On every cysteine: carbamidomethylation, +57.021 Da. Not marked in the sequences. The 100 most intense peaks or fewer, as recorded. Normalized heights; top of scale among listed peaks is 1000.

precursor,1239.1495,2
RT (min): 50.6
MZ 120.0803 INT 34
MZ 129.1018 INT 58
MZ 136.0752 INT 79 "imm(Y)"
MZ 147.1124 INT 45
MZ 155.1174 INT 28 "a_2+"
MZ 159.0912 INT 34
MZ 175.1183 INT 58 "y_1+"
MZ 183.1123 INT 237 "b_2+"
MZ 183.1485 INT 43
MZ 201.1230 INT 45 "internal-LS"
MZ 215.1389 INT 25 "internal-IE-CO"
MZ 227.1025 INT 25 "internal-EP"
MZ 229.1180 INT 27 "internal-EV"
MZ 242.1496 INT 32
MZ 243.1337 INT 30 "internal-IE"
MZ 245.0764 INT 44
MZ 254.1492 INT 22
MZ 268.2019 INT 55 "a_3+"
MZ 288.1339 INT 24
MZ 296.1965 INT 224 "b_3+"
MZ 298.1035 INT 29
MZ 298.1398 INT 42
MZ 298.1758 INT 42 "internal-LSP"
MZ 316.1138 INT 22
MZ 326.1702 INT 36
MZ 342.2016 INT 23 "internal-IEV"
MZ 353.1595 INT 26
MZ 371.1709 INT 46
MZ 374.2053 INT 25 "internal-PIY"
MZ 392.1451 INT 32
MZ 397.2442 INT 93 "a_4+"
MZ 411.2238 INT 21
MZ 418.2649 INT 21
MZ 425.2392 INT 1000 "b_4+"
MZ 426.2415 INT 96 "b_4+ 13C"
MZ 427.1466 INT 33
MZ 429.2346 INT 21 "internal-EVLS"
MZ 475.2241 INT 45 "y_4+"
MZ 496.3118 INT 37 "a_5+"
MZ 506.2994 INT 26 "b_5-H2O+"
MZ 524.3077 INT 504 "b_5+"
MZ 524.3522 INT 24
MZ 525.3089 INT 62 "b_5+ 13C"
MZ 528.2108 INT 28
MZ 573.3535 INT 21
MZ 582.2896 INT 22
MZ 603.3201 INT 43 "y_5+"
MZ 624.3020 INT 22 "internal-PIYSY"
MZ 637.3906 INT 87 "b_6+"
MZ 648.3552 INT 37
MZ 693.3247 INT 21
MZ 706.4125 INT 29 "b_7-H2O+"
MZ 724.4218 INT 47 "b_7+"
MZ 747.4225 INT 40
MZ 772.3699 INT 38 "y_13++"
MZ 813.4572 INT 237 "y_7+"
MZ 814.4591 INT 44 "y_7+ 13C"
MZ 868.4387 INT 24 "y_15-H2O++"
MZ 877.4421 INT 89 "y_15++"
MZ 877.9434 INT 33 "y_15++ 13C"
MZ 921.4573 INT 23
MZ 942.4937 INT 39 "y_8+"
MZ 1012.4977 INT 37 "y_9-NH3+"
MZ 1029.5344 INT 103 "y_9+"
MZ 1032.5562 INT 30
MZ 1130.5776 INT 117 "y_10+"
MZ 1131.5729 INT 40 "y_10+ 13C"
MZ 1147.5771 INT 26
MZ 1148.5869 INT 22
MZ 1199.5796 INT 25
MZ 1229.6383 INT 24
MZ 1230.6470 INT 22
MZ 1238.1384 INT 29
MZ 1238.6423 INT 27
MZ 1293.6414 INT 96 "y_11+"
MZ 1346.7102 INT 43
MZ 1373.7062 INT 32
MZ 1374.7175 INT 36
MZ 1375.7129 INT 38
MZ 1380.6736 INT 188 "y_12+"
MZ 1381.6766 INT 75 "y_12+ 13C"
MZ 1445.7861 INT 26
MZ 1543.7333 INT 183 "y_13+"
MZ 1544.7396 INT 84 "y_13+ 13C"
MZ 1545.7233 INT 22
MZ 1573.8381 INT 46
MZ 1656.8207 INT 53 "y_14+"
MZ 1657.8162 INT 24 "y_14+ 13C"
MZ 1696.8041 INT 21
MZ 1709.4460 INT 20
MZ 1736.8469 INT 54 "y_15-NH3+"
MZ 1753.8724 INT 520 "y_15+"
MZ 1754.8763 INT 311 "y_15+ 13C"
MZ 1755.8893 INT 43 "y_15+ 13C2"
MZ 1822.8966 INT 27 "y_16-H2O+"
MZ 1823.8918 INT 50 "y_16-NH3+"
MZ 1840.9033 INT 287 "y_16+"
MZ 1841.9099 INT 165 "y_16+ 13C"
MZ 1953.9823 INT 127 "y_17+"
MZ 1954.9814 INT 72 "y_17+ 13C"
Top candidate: (+26)-VGIEVLSPIYSYTSEPIKNGER (confidence 90%)
Modifications: an acetaldehyde adduct on the N-terminus | Monoisotopic mass: 2476.2850 Da | Share of listed intensity explained: 82% | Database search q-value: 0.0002 | Measured neutral mass: 2476.284 Da | Order not fixed by the main ion series: V1-G2, P16-I17, N19-E21

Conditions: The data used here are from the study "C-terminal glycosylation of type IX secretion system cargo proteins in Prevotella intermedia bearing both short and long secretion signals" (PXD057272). The biological material was derived from Prevotella intermedia ATCC 25611 = DSM 20706. Sample conditions: strain: ATCC 25611; medium: brain-heart infusion and tryptic soy broth with hemin, vitamin K and cysteine; time: 24 h growth. Digested with trypsin. Measured on Orbitrap Fusion Lumos.